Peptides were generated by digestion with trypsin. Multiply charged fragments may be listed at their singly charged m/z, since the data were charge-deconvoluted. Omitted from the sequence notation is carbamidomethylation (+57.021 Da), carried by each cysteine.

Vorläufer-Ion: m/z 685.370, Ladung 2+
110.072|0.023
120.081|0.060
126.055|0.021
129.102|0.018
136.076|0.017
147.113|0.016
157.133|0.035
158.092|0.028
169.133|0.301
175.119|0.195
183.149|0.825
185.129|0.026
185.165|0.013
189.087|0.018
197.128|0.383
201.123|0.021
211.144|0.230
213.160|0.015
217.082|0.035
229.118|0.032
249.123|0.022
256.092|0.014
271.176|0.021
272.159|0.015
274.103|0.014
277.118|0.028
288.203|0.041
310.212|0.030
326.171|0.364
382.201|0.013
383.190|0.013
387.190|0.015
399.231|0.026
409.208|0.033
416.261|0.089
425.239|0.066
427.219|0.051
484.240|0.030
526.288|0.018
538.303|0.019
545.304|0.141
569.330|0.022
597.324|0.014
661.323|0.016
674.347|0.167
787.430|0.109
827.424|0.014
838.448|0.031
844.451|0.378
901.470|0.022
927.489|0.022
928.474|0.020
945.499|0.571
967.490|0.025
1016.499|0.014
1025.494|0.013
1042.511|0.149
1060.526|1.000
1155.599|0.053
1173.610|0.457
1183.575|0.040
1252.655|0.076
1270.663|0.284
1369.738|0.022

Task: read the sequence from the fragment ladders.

Precursor neutral mass is 1368.725 Da (m/z 685.370, charge state 2+).

y ladder, read from the C-terminal end, beginning with water plus a proton (19.018):
y1 175.119: +156.101 = R
y2 288.203: +113.084 = L/I
y3 416.261: +128.058 = Q
y4 545.304: +129.043 = E
y5 674.347: +129.043 = E
y6 787.430: +113.083 = L/I
y7 844.451: +57.021 = G
y8 945.499: +101.048 = T
y9 1060.526: +115.027 = D
y10 1173.610: +113.084 = L/I
y11 1270.663: +97.053 = P
Whole peptide (MH+) minus the last y ion: 99.07 = V

Series: b; read from: N-terminus; start: a proton (1.007):
b2 197.128: +196.121 = perhaps P + V (order unknown)
b3 310.212: +113.084 = L/I
b4 425.239: +115.027 = D
b5 526.288: +101.049 = T

The matching peptide is VPIDTGLEEQLR; 1368.725 Da is its calculated mass. Caveat: nothing in these steps tells L from I.

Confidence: 99%
Identified fragments:
* 175.12 = y1 +R
* 288.20 = y2 +L
* 416.26 = y3 +Q
* 545.30 = y4 +E
* 674.35 = y5 +E
* 787.43 = y6 +L
* 844.45 = y7 +G
* 945.50 = y8 +T
* 1060.53 = y9 +D
* 1173.61 = y10 +I
* 1270.66 = y11 +P
* 197.13 = b2 +VP
* 310.21 = b3 +I
* 425.24 = b4 +D
* 526.29 = b5 +T
* 158.09 = y1-NH3
* 271.18 = y2-NH3
* 399.23 = y3-NH3
* 827.42 = y7-NH3
* 927.49 = y8-H2O
* 928.47 = y8-NH3
* 1042.51 = y9-H2O
* 1155.60 = y10-H2O
* 1252.66 = y11-H2O
* 169.13 = a2
* 1369.74 = precursor
* 183.15 = int(PI-CO)
* 189.09 = int(DT-CO)
* 201.12 = int(ID-CO)
* 211.14 = int(PI)
* 217.08 = int(DT)
* 229.12 = int(ID)
* 256.09 = int(DTG-H2O)
* 272.16 = int(TGL)
* 274.10 = int(DTG)
* 326.17 = int(PID)
* 387.19 = int(IDTG)
* 427.22 = int(PIDT)
* 484.24 = int(PIDTG)
* 597.32 = int(PIDTGL)